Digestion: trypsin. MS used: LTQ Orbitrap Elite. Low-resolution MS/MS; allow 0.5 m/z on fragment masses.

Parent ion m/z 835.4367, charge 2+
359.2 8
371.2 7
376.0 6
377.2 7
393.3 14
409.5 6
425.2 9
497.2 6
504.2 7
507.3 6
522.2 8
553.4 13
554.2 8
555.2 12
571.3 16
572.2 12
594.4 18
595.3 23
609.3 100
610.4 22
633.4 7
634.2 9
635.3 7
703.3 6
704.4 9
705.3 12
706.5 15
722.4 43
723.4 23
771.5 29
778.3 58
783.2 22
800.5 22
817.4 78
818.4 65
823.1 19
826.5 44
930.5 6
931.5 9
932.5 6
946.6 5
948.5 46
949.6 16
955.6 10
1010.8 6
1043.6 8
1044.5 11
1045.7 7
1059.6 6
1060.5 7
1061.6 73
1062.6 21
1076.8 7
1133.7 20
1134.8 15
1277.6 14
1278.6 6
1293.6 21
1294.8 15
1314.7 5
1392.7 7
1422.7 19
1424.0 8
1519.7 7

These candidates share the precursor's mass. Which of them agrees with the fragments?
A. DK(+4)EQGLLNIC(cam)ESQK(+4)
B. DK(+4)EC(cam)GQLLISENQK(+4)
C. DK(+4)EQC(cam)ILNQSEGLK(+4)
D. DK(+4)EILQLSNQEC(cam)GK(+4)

Answer: B

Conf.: 99%
Fragment matches:
- y3, 393.3
- y4, 522.2
- y5, 609.3
- y6, 722.4
- y8, 948.5
- y10, 1133.7
- y11, 1293.6
- y12, 1422.7
- y13++, 778.3
- b3, 377.2
- b5, 594.4
- b9, 1061.6
- b11, 1277.6
- b13, 1519.7
- y4-H2O, 504.2
- y9-NH3, 1059.6
- b3-H2O, 359.2
- b6-NH3, 705.3
- b8-NH3, 931.5
- b9-H2O, 1043.6
- b9-NH3, 1044.5
- y6-H2O or b6-H2O, 704.4
- b7-H2O or y7-H2O, 817.4
- precursor-H2O++, 826.5
- y5 13C, 610.4
- y6 13C, 723.4
- b8-NH3 13C, 932.5
- y8 13C, 949.6
- b9 13C, 1062.6
- y10 13C, 1134.8
- b11 13C, 1278.6
- y11 13C, 1294.8